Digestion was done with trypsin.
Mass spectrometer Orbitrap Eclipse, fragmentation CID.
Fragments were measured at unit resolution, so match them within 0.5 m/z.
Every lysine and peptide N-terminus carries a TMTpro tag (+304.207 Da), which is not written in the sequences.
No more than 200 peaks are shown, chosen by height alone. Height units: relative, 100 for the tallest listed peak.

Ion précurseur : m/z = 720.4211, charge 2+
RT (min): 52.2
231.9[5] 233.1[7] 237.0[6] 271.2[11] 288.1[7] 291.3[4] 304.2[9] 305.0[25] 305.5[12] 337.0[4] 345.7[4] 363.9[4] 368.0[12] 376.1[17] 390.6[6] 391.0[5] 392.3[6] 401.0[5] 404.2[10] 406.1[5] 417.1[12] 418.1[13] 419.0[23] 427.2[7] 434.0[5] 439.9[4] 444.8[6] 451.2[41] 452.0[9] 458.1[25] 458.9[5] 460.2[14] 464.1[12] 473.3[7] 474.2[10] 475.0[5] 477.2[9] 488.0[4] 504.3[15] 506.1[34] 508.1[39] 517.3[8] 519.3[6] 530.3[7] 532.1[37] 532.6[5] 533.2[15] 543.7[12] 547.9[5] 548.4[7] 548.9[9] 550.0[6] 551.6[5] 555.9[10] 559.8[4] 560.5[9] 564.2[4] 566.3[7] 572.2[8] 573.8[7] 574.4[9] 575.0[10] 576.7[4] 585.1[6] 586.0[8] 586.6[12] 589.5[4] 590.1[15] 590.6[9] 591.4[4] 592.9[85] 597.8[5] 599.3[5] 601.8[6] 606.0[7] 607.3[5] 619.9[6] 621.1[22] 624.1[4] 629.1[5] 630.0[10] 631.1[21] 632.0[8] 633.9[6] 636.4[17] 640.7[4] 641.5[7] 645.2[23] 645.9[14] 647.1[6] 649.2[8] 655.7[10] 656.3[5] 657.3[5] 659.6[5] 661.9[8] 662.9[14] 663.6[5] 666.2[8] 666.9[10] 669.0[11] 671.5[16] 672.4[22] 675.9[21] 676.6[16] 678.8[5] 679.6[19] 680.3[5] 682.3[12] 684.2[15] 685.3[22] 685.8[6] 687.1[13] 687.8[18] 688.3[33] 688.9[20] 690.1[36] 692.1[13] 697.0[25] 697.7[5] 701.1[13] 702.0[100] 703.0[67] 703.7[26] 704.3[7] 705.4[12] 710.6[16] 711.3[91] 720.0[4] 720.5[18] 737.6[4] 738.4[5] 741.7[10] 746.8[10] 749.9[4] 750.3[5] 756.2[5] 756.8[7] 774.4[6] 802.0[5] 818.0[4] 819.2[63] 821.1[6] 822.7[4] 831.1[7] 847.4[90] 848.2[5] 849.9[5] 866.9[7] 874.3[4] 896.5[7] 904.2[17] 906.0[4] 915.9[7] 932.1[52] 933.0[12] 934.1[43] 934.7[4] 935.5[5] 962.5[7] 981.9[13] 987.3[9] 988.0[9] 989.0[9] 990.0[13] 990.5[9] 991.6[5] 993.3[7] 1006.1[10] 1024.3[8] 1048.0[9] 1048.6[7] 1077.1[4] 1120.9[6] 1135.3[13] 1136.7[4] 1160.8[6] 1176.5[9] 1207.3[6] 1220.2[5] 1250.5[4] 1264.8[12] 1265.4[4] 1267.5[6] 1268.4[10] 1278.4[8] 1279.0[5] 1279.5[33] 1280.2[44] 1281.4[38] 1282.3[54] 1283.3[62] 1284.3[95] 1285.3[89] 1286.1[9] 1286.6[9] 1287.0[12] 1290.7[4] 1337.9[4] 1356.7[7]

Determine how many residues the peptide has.
8 amino acid residues.

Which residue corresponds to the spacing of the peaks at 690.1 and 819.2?
Gap of 129.1 observed, consistent with residue mass 129.0 for glutamate (E).

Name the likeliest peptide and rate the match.
SNSPEIGK (confidence 95%)

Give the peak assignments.
451.2 is y1; 452.0 is y1 iso1; 488.0 is b2-18; 506.1 is b2; 508.1 is y2; 575.0 is b3-18; 592.9 is b3; 621.1 is y3; 690.1 is b4; 711.3 is parent-18^2; 750.3 is y4; 819.2 is b5; 847.4 is y5; 932.1 is b6; 933.0 is b6 iso1; 934.1 is y6

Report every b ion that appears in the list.
b2, b3, b4, b5 and b6.

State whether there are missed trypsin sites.
None were missed.

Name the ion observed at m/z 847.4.
The identity of the m/z 847.4 peak is y5: the last 5 residues (PEIGK), charge 1+.